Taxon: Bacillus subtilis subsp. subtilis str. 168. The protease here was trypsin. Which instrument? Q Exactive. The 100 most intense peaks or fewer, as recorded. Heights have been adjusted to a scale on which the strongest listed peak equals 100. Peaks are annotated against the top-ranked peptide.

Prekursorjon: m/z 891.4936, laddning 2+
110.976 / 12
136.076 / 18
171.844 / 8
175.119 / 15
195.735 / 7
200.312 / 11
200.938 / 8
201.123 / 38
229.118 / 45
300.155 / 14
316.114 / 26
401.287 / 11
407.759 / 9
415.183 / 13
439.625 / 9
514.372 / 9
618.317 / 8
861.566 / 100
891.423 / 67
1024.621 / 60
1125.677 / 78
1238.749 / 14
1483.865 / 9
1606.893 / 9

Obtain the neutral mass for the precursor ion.
In daltons, 1780.973, from (m/z − 1.00728) × 2.

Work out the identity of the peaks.
175.119 -> y1 +R, 401.287 -> y3 +II, 514.372 -> y4 +I, 861.566 -> y7 +PLH, 1024.621 -> y8 +Y, 1125.677 -> y9 +T, 1238.749 -> y10 +L, 229.118 -> b2 +VE, 300.155 -> b3 +A, 415.183 -> b4 +D, 201.123 -> a2, 316.114 -> internal EAD, 136.076 -> immonium Y

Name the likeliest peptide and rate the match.
VEADELTYPLHIIIR
ID confidence: almost certain
Close rivals: none close

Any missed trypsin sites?
No site was missed.

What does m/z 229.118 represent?
m/z 229.118 represents b2, namely the first 2 residues (VE), charge 1+.

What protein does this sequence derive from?
Carboxypeptidase 1 (ypwA, P50848), residues 349 to 363.